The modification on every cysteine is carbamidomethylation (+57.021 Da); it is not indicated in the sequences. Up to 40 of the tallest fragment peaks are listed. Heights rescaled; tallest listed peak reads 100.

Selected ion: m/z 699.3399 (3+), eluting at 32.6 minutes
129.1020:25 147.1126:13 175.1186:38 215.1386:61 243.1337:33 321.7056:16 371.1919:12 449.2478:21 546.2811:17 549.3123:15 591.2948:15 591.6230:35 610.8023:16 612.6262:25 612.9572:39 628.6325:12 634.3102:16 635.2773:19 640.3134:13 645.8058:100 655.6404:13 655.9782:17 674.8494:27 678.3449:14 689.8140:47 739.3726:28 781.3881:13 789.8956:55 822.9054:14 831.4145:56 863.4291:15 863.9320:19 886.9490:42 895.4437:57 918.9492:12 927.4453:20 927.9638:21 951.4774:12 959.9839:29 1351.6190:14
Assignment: LEQM[Oxidation]TEKEREQELFNR, probability 0.99
Formula: C87H142N26O32S; Calculated monoisotopic mass: 2095.0004 Da; Precursor mass error: -1.2 ppm; Backbone bonds with an ion: 10 of 15; Organism: Homo sapiens; Observed mass: 2094.998 Da; Residues the ladder does not order: L1-E2, R9-E10, Q11-E12, L13-N15
Ion assignments: y_1 175.1186, y_4 549.3123, y_8 2+ 546.2811, y_9 2+ 610.8023, y_10 2+ 674.8494, y_11 2+ 739.3726, y_12 2+ 789.8956, y_14 2+ 927.4453, b_2 243.1337, b_3 371.1919, b_10 2+ 645.8058, y_12-NH3 2+ 781.3881, y_14-CH4SO 2+ 895.4437, a_2 215.1386

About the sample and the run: Source species: Homo sapiens. Sample conditions: clinical group: histologically normal; time: fetal; material: gut; extract: basic reversed-phase peptide fractionation; method: basic reversed-phase fractionation, LTQ Orbitrap Elite; fraction: 17. Proteolysis was carried out with trypsin. Fragmentation was done with HCD.